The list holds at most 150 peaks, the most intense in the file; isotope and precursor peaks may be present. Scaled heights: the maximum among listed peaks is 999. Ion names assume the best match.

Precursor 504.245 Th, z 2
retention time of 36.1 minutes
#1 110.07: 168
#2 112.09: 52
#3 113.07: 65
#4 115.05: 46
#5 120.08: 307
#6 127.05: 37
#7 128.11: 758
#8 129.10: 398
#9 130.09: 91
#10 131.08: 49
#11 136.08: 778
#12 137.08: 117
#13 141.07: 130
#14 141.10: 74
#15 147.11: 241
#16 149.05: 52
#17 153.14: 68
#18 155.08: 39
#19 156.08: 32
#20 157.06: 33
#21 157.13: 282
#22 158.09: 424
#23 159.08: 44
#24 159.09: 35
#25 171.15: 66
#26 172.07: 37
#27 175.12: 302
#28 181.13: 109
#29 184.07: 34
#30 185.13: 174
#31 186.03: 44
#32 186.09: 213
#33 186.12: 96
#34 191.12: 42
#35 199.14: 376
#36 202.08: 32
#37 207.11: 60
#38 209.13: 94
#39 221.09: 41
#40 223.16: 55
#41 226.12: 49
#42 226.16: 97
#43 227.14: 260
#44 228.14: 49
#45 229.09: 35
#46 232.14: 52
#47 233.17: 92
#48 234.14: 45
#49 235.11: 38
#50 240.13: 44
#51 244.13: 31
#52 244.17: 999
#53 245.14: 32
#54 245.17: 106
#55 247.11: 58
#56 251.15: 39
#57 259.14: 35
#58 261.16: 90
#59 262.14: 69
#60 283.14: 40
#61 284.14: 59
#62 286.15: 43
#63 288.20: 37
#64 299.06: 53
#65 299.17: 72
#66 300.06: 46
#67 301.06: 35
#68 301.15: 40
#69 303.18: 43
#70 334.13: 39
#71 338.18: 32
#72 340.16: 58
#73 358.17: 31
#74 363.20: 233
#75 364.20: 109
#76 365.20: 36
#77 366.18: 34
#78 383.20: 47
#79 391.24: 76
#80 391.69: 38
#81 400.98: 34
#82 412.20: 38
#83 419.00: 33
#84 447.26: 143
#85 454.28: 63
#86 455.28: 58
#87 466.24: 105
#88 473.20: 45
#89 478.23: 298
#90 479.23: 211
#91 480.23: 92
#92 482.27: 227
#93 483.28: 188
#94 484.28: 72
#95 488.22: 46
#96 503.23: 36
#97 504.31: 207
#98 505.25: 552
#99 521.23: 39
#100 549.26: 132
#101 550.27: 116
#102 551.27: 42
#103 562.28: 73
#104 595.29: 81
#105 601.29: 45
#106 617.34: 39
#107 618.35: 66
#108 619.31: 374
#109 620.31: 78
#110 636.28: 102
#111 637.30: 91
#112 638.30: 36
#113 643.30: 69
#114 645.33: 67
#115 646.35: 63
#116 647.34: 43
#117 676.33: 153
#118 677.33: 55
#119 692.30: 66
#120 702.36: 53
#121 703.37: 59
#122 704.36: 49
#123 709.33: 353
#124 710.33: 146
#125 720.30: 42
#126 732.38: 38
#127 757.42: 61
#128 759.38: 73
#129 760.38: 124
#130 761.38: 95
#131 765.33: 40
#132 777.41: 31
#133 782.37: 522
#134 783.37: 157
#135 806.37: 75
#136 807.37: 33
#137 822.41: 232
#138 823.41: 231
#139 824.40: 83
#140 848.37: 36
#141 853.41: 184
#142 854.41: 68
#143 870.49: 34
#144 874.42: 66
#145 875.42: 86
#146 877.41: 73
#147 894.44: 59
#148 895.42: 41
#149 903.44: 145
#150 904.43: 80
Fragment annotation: 175.12 y1 +R, 303.18 y2 +Q, 466.24 y3 +Y, 595.29 y4 +E, 709.33 y5 +N, 822.41 y6 +L, 186.09 b2 +NA, 299.17 b3 +L, 286.15 y2-17, 692.30 y5-17, 158.09 a2, 112.09 imm. R-17, 136.08 imm. Y, 137.08 imm. Y iso1, 159.09 a2 iso1, 710.33 y5 iso1
Top candidate: NALNEYQR (confidence 0.90)
Modifications: none; Theoretical neutral mass: 1006.4832 Da; Matched intensity: 18%; Bond coverage: 6 of 7; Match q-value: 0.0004; Protein match: GB1/RHD3-type G domain-containing protein (101742225, A0A8R1WMJ9); Residues: 671-678; Organism: Bombyx mori

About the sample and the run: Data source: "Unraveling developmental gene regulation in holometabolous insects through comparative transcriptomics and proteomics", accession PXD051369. The sample material stems from Bombyx mori. Sample conditions: material: whole animal; time: egg, freshly laid (white); stage: egg. Digestion: trypsin. Acquired on Orbitrap Exploris 480 with HCD.